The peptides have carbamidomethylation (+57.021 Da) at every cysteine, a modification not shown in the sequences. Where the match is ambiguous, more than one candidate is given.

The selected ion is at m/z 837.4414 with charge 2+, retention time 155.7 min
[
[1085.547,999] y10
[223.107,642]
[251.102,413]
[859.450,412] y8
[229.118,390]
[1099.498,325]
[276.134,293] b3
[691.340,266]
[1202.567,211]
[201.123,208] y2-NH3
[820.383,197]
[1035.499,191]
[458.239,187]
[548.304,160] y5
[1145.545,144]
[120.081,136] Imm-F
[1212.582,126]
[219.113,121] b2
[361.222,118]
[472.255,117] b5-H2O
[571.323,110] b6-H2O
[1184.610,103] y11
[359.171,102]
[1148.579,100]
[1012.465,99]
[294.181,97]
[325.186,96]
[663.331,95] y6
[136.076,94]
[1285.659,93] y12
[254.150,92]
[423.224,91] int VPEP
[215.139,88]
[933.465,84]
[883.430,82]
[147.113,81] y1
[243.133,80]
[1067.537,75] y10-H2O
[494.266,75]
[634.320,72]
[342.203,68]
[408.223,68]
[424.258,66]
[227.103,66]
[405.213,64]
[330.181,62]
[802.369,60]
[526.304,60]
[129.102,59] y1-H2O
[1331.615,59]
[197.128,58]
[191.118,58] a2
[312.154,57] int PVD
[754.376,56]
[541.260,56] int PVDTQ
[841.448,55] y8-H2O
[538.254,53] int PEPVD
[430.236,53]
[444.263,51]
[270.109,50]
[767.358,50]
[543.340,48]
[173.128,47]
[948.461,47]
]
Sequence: FAGLTVPEPVDTQTAK (0.99)
Calculated monoisotopic mass: 1672.8672 Da | Intensity explained: 39% | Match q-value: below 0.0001 | Protein match: ATP synthase subunit d, mitochondrial (atp5pd, Q6PC77) | Protein positions: 74-89 | Measured neutral mass: 1672.868 Da | Order not shown by the fragments: F1-A2, P7-E8, P9-V10, T12-A15
Likely also present: VELEGPDIEGPEGGFK/2 at m/z 836.91, with b2 229.118, y2 294.181, b3 342.203, y4 408.223, y6 634.320, y7 691.340, y8 820.383, y9 933.465, y11 1145.545, y12 1202.567, y13 1331.615

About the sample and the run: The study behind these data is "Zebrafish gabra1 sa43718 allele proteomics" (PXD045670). Derived from Danio rerio. Recorded for this sample: material: whole brain homogenate. Cleaved with trypsin. Instrument: Q Exactive.